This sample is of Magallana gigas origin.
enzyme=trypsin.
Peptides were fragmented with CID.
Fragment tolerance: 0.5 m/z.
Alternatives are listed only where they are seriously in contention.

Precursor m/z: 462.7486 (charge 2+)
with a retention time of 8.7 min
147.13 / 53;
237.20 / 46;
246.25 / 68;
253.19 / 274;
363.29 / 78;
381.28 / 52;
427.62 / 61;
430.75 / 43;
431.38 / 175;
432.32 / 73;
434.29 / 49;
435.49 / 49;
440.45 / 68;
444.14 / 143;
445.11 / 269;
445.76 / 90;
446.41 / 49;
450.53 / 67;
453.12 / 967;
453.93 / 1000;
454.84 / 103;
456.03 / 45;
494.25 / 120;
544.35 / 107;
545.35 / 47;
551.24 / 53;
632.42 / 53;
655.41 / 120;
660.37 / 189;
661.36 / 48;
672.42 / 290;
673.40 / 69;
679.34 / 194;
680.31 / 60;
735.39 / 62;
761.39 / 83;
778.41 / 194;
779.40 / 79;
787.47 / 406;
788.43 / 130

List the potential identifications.
HDQIGQVK
Confidence: confident, 99%

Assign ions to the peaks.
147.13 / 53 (y1);
237.20 / 46 (?);
246.25 / 68 (y2);
253.19 / 274 (b2);
363.29 / 78 (b3-H2O);
381.28 / 52 (b3);
427.62 / 61 (?);
430.75 / 43 (?);
431.38 / 175 (y4);
432.32 / 73 (?);
434.29 / 49 (?);
435.49 / 49 (?);
440.45 / 68 (?);
444.14 / 143 (?);
445.11 / 269 (?);
445.76 / 90 (?);
446.41 / 49 (?);
450.53 / 67 (?);
453.12 / 967 (?);
453.93 / 1000 (precursor-H2O++);
454.84 / 103 (?);
456.03 / 45 (?);
494.25 / 120 (b4);
544.35 / 107 (y5);
545.35 / 47 (y5 M+1);
551.24 / 53 (b5);
632.42 / 53 (?);
655.41 / 120 (y6-NH3);
660.37 / 189 (?);
661.36 / 48 (?);
672.42 / 290 (y6);
673.40 / 69 (y6 M+1);
679.34 / 194 (b6);
680.31 / 60 (b6 M+1);
735.39 / 62 (?);
761.39 / 83 (b7-NH3);
778.41 / 194 (b7);
779.40 / 79 (b7 M+1);
787.47 / 406 (y7);
788.43 / 130 (y7 M+1)

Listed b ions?
b2, b3, b4, b5, b6 and b7.

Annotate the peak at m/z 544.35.
m/z 544.35 = y5; the last 5 residues (IGQVK), charge 1+.